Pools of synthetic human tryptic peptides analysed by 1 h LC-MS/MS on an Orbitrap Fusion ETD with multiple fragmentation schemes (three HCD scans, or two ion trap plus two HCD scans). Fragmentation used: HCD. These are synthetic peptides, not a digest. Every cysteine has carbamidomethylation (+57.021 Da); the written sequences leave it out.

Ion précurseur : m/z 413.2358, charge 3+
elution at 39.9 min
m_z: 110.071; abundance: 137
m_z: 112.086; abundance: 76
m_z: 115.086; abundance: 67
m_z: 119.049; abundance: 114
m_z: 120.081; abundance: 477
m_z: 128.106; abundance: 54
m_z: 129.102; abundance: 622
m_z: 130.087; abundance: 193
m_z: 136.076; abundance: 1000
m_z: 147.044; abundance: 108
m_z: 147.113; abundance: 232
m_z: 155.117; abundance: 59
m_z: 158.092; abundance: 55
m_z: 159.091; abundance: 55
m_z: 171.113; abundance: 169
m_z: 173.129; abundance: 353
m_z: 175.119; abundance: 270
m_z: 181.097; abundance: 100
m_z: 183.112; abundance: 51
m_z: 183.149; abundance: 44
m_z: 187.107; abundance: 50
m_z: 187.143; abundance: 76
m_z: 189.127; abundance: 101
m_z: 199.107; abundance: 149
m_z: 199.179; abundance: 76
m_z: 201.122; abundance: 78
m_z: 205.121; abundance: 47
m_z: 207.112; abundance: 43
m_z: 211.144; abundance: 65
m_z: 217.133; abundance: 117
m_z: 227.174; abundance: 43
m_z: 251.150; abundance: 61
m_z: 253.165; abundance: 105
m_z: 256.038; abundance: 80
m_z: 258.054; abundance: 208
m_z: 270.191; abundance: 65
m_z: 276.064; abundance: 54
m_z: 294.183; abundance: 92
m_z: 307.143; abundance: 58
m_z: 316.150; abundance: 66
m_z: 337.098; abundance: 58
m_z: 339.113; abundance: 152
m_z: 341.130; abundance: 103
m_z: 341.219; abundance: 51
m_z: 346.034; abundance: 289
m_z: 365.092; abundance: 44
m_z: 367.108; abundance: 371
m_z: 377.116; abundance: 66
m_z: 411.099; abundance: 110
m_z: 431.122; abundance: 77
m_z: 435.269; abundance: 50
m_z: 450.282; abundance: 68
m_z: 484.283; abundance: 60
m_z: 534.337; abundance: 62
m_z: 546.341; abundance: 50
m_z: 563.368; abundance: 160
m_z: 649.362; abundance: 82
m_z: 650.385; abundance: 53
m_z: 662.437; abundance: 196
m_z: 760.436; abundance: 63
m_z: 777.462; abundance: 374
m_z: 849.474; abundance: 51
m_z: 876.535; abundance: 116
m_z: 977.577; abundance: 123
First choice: YPTVDVLRFK - 99%
PTMs: none
Chemical formula: C59H92N14O15
Monoisotopic mass: 1236.6867 Da
Precursor mass error: -0.9 ppm
Share of listed intensity explained: 46%
Cleavages seen: 8 of 9
Annotation: Imm-R-NH3 112.086 | Imm-F 120.081 | y1-H2O 129.102 | y1-NH3 130.087 | Imm-Y 136.076 | y1 147.113 | y3-NH3++ 217.133 | y2 294.183 | internal TVD 316.150 | y3 450.282 | y4-NH3 546.341 | y4 563.368 | y5 662.437 | y6-NH3 760.436 | y6 777.462 | y7 876.535 | y8 977.577